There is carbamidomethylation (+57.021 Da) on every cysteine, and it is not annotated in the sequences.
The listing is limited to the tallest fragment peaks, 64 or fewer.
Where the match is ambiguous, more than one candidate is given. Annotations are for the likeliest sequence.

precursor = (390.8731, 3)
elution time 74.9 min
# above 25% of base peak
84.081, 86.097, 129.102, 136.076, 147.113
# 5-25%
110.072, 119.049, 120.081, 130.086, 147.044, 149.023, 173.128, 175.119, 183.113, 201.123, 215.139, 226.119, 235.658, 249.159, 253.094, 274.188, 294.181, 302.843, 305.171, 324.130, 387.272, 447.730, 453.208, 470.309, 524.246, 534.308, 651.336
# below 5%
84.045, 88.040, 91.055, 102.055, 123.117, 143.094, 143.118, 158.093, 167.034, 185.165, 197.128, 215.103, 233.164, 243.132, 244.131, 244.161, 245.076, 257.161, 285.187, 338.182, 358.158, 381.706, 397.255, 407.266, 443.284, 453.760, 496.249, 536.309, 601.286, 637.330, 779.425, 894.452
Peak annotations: 84.045: imm(E-18); 84.081: imm(K-17); 86.097: imm(L/I); 88.040: imm(D); 102.055: imm(E); 120.081: imm(F); 129.102: y1-18; 130.086: y1-17; 136.076: imm(Y); 147.113: y1; 215.139: internal-EL-28; 243.132: internal-EL; 244.131: internal-DK; 245.076: internal-DE; 249.159: a2; 294.181: y2; 358.158: internal-DEL; 381.706: y6-17^2; 407.266: y3; 447.730: y7^2; 536.309: y4; 651.336: y5; 779.425: y6; 894.452: y7
Ranking:
1) YLDKDELFK | confident
Modifications: none | Monoisotopic mass: 1169.5968 Da | Precursor error: +0.5 ppm | Explained intensity: 59% | Bonds covered: 7 of 8 | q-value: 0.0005 | Protein: Serine palmitoyltransferase 1 (sptl-1, P91079) | Position in protein: 418-426 | Stretches of unproven order: Y1-L2

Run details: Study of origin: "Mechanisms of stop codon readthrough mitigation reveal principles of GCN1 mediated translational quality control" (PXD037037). The study's record names Caenorhabditis elegans and Homo sapiens. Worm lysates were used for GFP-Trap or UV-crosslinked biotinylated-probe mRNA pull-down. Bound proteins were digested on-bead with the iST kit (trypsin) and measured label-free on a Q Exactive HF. Proteolysis was carried out with trypsin. The fragmentation method was HCD, and the measurements were made on Q Exactive HF.